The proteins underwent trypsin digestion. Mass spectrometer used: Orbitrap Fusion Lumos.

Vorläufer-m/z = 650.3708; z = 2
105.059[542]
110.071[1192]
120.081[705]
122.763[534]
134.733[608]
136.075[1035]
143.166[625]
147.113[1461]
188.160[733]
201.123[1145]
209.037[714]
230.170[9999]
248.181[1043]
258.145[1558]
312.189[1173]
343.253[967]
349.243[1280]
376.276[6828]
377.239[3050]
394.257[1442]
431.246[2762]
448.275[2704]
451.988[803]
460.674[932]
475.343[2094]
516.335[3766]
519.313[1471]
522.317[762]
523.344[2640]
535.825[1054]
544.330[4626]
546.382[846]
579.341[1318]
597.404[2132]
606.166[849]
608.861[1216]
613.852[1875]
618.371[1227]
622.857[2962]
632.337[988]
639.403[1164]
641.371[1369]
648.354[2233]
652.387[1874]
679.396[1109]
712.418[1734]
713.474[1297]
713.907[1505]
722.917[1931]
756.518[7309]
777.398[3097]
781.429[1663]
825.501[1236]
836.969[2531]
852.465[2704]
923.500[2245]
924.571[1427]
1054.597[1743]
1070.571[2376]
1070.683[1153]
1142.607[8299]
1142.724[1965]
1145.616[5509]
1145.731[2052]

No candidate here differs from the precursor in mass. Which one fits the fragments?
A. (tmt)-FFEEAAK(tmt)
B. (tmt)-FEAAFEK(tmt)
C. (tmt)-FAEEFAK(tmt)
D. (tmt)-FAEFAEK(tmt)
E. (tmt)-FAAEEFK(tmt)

It is E, (tmt)-FAAEEFK(tmt).

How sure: confident
Fragment annotation: immonium F at 120.081; cleaved tag at 230.170; a1+ at 349.243; y1+ at 376.276; b1+ at 377.239; b2+ at 448.275; b3+ at 519.313; y2+ at 523.344; precursor-H2O++ at 641.371; b4+ at 648.354; y3+ at 652.387; b5+ at 777.398; y4+ at 781.429; y5+ at 852.465; y6+ at 923.500